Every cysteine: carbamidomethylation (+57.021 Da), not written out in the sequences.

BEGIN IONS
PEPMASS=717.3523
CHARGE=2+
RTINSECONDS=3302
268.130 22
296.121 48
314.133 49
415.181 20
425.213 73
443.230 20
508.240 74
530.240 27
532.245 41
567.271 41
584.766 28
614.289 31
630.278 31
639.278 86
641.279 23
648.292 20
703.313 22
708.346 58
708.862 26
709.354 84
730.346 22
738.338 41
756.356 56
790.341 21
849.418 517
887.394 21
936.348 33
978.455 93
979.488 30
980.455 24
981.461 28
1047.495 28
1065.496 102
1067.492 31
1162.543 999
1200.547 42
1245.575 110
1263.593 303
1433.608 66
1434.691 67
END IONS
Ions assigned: 508.240 y4, 639.278 y5, 849.418 y7, 425.213 y7^2, 978.455 y8, 1065.496 y9, 1162.543 y10, 1263.593 y11, 1047.495 y9-H2O, 1245.575 y11-H2O, 567.271 b6-H2O, 708.346 precursor-H2O^2, 296.121 internal-PSE-H2O, 314.133 internal-PSE, 415.181 internal-TPSE, 443.230 internal-PIMT, 703.313 internal-PIMTME
Suggested sequence: GLTPSEPIMTMEK (0.99)
Calculated monoisotopic mass: 1432.6942 Da
Intensity explained: 76%
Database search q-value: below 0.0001
Stretches of unproven order: G1-L2, P7-I8, T10-K13

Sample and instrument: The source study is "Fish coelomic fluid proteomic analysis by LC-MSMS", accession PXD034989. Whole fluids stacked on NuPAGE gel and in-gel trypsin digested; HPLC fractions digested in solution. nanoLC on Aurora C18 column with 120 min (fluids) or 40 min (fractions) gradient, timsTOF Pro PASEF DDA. Peptides were generated by digestion with trypsin. Acquired on timsTOF Pro.